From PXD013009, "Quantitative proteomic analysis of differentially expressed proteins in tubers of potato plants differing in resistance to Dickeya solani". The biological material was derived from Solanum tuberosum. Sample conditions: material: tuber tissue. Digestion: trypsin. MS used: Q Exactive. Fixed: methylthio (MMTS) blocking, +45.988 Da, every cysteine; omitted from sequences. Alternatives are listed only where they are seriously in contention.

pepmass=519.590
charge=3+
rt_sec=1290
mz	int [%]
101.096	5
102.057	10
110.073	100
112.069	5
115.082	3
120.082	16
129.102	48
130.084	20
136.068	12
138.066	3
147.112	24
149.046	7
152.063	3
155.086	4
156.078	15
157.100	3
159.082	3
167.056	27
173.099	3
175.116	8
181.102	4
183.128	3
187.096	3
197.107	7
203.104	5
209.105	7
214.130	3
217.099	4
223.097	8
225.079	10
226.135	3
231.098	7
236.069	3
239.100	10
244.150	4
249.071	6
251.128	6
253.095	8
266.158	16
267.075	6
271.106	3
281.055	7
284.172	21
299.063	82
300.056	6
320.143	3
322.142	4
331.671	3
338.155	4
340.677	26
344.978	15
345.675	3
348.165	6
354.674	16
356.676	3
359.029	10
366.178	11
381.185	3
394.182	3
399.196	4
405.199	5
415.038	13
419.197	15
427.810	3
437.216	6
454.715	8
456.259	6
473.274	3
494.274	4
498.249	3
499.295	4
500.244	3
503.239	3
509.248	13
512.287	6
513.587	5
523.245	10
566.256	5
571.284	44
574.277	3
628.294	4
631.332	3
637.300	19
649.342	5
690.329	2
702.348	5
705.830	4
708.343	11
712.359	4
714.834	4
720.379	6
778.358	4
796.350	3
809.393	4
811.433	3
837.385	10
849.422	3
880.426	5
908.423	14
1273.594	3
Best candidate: GRLEDHEAHLDHK, almost certain
Modifications: none | Elemental formula: C65H101N23O22 | Theoretical neutral mass: 1555.7492 Da | Share of listed intensity explained: 49% | Bonds covered: 10 of 12 | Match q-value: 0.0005 | Taxon: Solanum tuberosum
Peak identities:
mz,ion
110.073,H immonium
129.102,y1-H2O
571.284,b5
147.112,y1
284.172,y2
130.084,y1-NH3
637.300,b11^2+
354.674,b6^2+
419.197,b7^2+
908.423,b8
366.178,HLD internal
708.343,b6
837.385,b7
523.245,b9^2+
253.095,DH internal
454.715,b8^2+
209.105,AH internal
456.259,b4
512.287,y4
437.216,AHLD internal
720.379,y6
513.587,prec-H2O^3+
649.342,y5
880.426,a8
399.196,y3
628.294,b11-H2O^2+
809.393,a7
494.274,y4-H2O
705.830,b12^2+
214.130,b2
631.332,y5-H2O
381.185,y3-H2O
1273.594,b11
849.422,y7
503.239,HLDH internal
690.329,b6-H2O